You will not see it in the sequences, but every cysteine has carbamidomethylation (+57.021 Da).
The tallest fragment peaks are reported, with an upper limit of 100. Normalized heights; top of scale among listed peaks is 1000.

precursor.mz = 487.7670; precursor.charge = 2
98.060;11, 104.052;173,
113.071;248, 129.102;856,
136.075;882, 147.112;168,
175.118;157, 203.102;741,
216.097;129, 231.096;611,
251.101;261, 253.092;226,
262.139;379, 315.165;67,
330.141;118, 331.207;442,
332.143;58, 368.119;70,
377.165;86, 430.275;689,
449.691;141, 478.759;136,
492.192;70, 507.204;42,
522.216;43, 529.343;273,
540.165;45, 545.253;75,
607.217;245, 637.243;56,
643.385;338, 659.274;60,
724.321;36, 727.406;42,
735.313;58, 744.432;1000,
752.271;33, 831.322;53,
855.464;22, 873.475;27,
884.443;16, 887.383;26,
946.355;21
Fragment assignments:
744.432  y7
203.102  a2
430.275  y4
231.096  b2
331.207  y3
643.385  y6
529.343  y5
175.118  y1
478.759  precursor-H2O++
216.097  TN internal
545.253  b5
315.165  TNV internal
332.143  b3
727.406  y7-NH3
873.475  y8
855.464  y8-H2O
Best match: TETNVVGVR (prob. 99%)
PTMs: none; Intensity explained: 52%; Bond coverage: 7 of 8; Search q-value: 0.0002; Source protein: Cytochrome bc1 complex cytochrome b subunit (MSMEG_4263, A0R052); Protein positions: 244-252; Neutral mass: 973.519 Da

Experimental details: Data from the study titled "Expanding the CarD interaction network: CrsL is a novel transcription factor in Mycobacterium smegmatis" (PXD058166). The sample under study is from Mycolicibacterium smegmatis. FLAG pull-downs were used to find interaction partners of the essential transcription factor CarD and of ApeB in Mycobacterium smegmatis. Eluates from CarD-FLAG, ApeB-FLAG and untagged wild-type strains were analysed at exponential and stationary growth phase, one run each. Experimental condition: material: cells; genotype: wild type (untagged); time: stationary phase (24 h); medium: Middlebrook 7H9 with 0.2% glycerol and 0.05% Tween 80; extract: anti-FLAG immunoprecipitation eluate. Proteins were cut into peptides with trypsin. Fragment spectra were generated by HCD and measured on Orbitrap Fusion Lumos.